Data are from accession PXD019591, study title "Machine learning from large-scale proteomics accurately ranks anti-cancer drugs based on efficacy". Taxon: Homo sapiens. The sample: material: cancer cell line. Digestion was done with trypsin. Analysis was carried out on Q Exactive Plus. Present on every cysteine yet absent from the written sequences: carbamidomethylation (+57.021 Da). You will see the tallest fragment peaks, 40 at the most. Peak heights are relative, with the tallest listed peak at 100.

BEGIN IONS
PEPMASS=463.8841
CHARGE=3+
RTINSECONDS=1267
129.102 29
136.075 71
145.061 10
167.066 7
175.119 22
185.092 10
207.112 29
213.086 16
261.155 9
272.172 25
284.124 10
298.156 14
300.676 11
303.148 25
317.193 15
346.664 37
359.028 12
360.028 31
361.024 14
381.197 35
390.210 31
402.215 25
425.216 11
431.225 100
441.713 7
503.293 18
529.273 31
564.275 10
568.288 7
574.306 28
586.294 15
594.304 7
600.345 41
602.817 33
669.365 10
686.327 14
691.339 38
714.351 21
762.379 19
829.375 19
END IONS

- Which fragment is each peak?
  145.061: b2; 175.119: y1; 300.676: y5^2; 303.148: b6-H2O^2; 346.664: b7-H3PO4^2; 390.210: y3; 431.225: precursor-H3PO4^3; 503.293: y4; 574.306: y10-H3PO4^2; 600.345: y5; 602.817: y11-H3PO4^2; 669.365: y6-H3PO4

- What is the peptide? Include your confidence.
  SGGQRHS[Phospho]PLSQR
Match confidence: 99%

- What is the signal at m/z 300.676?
  The peak at m/z 300.676 comes from y5^2, that is, the last 5 residues (PLSQR), charge 2+.